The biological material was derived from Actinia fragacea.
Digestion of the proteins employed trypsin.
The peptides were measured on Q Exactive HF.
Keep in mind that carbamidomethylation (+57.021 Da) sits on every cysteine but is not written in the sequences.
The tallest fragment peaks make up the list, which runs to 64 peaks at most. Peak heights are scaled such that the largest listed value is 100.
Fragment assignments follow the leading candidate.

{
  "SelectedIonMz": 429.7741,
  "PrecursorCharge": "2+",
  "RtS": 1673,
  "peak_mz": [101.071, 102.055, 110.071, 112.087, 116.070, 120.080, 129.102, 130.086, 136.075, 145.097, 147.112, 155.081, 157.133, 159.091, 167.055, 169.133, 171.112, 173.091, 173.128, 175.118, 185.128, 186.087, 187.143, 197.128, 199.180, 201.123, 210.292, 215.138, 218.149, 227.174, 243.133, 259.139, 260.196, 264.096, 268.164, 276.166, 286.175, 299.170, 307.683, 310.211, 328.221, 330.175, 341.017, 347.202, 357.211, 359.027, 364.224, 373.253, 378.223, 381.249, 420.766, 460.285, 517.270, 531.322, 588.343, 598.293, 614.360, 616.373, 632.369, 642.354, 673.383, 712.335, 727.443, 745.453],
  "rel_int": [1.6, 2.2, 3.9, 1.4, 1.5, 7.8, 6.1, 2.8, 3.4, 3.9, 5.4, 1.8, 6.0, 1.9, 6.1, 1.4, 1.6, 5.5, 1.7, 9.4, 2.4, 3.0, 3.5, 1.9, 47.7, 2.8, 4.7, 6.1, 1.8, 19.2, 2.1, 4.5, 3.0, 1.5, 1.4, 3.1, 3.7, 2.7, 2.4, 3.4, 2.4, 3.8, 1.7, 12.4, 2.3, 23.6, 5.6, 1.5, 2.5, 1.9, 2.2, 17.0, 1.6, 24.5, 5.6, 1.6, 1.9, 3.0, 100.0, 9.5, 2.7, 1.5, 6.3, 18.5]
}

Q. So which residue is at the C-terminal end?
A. Arginine (R).

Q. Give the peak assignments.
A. 175.118 (y1+) | 276.166 (y2+) | 347.202 (y3+) | 460.285 (y4+) | 531.322 (y5+) | 632.369 (y6+) | 745.453 (y7+) | 227.174 (b2+) | 328.221 (b3+) | 259.139 (y2-NH3+) | 330.175 (y3-NH3+) | 614.360 (y6-H2O+) | 307.683 (y6-H2O++) | 727.443 (y7-H2O+) | 364.224 (y7-H2O++) | 310.211 (b3-H2O+) | 381.249 (b4-H2O+) | 199.180 (a2+) | 420.766 (precursor-H2O++) | 145.097 (int. TA-CO) | 155.081 (int. TA-H2O) | 157.133 (int. AI-CO) | 173.091 (int. TA) | 185.128 (int. AI) | 187.143 (int. LT-CO) | 197.128 (int. LT-H2O) | 215.138 (int. LT) | 268.164 (int. LTA-H2O) | 286.175 (int. LTA) | 357.211 (int. TAIA) | 112.087 (R-NH3 immonium)

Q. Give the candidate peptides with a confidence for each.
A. ILTAIATR, probability 0.99

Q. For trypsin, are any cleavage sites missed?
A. Zero missed sites.

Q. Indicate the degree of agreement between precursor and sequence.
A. Error +0.2 ppm vs. calculated m/z 429.7740.

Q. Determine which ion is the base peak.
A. At m/z 632.369: y6+, corresponding to the last 6 residues (TAIATR), charge 1+.